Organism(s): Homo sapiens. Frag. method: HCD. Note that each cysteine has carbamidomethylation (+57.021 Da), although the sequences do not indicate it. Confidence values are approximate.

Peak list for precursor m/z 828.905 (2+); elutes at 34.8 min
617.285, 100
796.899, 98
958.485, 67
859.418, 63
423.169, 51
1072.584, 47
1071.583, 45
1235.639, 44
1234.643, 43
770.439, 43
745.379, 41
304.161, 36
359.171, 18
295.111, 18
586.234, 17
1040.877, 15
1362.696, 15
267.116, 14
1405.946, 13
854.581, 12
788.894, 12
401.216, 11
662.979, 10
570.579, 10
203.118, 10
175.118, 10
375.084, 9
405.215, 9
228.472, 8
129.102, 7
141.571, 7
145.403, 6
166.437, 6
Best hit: M[Oxidation]FQYLVNKPSEER
Confidence: high, 99%
PTMs: oxidation on M1
Formula: C73H113N19O23S
Calculated monoisotopic mass: 1655.7977 Da
Explained intensity: 80%
Taxon: Homo sapiens
Precursor neutral mass: 1655.795 Da
Order not fixed by the main ion series: M1-F2, P9-E11
Peak assignments: y1 (175.118) | a2 (267.116) | b2 (295.111) | y2 (304.161) | b3-64 (359.171) | int QYL (405.215) | b3 (423.169) | b4 (586.234) | y5 (617.285) | y6 (745.379) | parent-64(2+) (796.899) | y7 (859.418) | y8 (958.485) | y9 (1071.583) | y9 13C (1072.584) | y10 (1234.643) | y10 13C (1235.639) | y11 (1362.696)